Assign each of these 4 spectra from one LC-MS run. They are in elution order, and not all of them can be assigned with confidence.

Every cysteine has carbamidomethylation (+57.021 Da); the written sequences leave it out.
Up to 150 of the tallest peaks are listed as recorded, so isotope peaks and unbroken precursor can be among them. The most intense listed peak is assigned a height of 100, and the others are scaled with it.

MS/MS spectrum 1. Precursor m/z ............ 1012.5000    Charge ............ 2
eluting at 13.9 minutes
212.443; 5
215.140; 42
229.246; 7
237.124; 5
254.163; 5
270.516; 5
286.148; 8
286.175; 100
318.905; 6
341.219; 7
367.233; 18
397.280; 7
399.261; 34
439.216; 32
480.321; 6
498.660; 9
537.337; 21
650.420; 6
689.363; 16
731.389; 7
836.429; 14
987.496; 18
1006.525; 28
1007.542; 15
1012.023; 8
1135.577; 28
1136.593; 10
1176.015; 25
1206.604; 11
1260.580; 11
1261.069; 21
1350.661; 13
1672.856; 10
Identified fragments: nothing assigned
Proposed peptide: unknown
Neutral mass: 2022.985 Da

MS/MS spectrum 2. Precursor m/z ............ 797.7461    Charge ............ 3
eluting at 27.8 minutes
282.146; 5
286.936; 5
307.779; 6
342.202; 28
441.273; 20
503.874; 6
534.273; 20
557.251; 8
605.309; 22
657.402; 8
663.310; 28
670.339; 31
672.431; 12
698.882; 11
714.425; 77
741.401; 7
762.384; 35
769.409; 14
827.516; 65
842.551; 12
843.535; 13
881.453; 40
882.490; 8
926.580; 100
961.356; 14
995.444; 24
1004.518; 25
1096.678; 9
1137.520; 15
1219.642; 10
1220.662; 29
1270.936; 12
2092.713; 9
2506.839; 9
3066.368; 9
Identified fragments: nothing assigned
Proposed peptide: not identified
Neutral mass: 2390.216 Da

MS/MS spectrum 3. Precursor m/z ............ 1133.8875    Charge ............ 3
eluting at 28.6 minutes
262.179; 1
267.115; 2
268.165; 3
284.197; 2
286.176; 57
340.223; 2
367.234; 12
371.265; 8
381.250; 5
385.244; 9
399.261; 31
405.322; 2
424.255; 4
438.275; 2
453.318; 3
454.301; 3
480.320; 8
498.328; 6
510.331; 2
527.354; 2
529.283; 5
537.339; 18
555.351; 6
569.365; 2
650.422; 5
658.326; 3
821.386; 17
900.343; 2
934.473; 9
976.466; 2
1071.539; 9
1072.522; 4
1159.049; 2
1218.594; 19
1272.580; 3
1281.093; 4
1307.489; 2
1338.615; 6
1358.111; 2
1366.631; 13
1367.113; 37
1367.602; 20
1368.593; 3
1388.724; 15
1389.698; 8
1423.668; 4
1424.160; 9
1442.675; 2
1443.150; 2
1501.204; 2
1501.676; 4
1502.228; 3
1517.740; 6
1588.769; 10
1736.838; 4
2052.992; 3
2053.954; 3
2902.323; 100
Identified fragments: nothing assigned
Proposed peptide: unassigned
Neutral mass: 3398.641 Da

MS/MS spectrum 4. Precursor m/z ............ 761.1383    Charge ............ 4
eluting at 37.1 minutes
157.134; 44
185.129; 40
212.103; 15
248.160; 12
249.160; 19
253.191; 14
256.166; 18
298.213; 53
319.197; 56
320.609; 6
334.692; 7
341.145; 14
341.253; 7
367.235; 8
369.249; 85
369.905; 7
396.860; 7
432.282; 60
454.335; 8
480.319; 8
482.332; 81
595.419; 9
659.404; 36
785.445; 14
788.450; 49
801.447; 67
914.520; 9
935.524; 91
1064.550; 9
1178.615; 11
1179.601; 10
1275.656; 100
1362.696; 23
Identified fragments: nothing assigned
Proposed peptide: no confident match
Neutral mass: 3040.524 Da
Several fragments fit a peptide of similar m/z: IALAILSSFSPNEFENIIATK/3 at m/z 760.08, with b2 at 185.129 | y2 at 248.160 | b3 at 298.213 | y3 at 319.197 | b4 at 369.249 | y4 at 432.282 | b5 at 482.332 | b6 at 595.419 | y6 at 659.404 | y7 at 788.450 | y8 at 935.524 | y11 at 1275.656 | y12 at 1362.696

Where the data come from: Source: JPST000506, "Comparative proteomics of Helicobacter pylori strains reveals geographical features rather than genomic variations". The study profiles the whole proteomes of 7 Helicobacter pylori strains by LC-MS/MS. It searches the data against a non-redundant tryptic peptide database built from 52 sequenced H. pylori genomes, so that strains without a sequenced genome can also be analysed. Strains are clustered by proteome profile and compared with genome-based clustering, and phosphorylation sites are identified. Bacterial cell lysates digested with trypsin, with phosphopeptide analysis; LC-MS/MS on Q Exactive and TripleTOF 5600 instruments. Experimental condition: organism: Helicobacter pylori. The proteins underwent trypsin digestion.